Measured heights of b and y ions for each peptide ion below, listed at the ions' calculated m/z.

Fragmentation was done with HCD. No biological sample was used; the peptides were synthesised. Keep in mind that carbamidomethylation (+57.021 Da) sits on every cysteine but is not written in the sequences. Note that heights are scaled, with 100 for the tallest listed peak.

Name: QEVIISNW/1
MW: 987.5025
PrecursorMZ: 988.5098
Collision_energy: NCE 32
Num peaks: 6
258.108 56 b_2
319.140 9 y_2
357.177 100 b_3
406.172 4 y_3
470.261 48 b_4
583.345 6 b_5

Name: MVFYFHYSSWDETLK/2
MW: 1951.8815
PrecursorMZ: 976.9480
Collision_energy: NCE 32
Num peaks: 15
147.113 27 y_1
231.116 100 b_2
260.197 25 y_2
361.245 20 y_3
378.185 86 b_3
490.287 26 y_4
605.314 21 y_5
633.293 72 y_10++
706.828 26 y_11++
861.894 25 y_13++
965.457 87 y_8
1128.521 92 y_9
1265.580 34 y_10
1412.648 60 y_11
1575.711 23 y_12

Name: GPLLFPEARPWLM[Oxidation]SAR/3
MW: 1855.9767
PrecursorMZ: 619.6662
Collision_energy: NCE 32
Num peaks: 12
155.081 35 b_2
175.119 5 y_1
268.166 36 b_3
381.250 8 b_4
528.318 5 b_5
552.293 17 y_9++
616.814 3 y_10++
665.340 100 y_11++
738.874 84 y_12++
795.417 47 y_13++
851.958 18 y_14++
876.440 4 y_7

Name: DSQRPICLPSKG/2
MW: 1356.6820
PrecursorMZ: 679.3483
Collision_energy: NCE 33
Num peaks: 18
203.066 4 b_2
204.134 66 y_2
291.166 19 y_3
349.185 2 b_6++
388.219 100 y_4
429.200 32 b_7++
485.742 17 b_8++
487.226 26 b_4
501.303 13 y_5
534.269 4 b_9++
578.319 2 y_10++
621.835 21 y_11++
661.334 13 y_6
697.363 28 b_6
857.393 40 b_7
871.471 9 y_8
970.477 98 b_8
1154.562 26 b_10

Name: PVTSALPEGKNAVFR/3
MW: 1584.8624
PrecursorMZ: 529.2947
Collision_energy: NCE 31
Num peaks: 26
175.119 11 y_1
197.128 48 b_2
298.176 13 b_3
322.187 5 y_2
367.719 2 y_6++
385.208 3 b_4
396.230 10 y_7++
421.256 5 y_3
456.245 11 b_5
460.751 2 y_8++
492.293 9 y_4
509.277 100 y_9++
565.819 17 y_10++
569.329 9 b_6
601.338 9 y_11++
606.336 26 y_5
644.854 20 y_12++
695.378 86 y_13++
706.383 1 b_14++
734.431 3 y_6
744.912 18 y_14++
791.452 18 y_7
920.495 9 y_8
1017.548 77 y_9
1130.632 3 y_10
1201.669 2 y_11

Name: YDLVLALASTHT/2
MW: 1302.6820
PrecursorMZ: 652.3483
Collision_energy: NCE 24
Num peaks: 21
257.124 9 y_2
279.098 34 b_2
358.172 7 y_3
392.182 80 b_3
407.227 2 y_8++
445.204 29 y_4
491.250 44 b_4
513.303 4 y_10++
516.241 43 y_5
570.817 2 y_11++
592.819 3 b_11++
604.334 18 b_5
629.325 44 y_6
675.371 19 b_6
700.362 74 y_7
788.455 10 b_7
813.446 100 y_8
859.492 7 b_8
912.515 26 y_9
1025.599 13 y_10
1140.626 4 y_11

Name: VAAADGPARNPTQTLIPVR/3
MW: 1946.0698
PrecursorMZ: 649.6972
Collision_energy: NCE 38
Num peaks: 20
171.113 50 b_2
175.119 30 y_1
186.124 2 y_3++
242.150 24 b_3
274.187 2 y_2
371.240 30 y_3
484.324 11 y_4
597.408 10 y_5
647.883 2 y_11++
698.456 16 y_6
731.928 19 y_13++
760.439 100 y_14++
817.952 22 y_15++
826.515 12 y_7
853.471 16 y_16++
888.989 22 y_17++
923.469 5 b_10
924.508 13 y_18++
1024.615 14 y_9
1138.658 9 y_10

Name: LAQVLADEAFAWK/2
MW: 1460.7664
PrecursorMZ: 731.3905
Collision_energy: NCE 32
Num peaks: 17
147.113 12 y_1
185.128 31 b_2
313.187 100 b_3
333.192 34 y_2
404.229 30 y_3
412.255 27 b_4
525.340 5 b_5
551.298 22 y_4
596.377 2 b_6
622.335 15 y_5
751.377 18 y_6
866.404 30 y_7
937.441 62 y_8
1050.526 68 y_9
1149.594 29 y_10
1277.652 4 y_11
1348.690 2 y_12

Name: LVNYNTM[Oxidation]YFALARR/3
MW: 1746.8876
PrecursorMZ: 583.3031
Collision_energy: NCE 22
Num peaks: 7
213.160 21 b_2
327.203 4 b_3
572.800 3 y_9++
629.822 9 y_10++
711.353 13 y_11++
768.375 100 y_12++
817.909 8 y_13++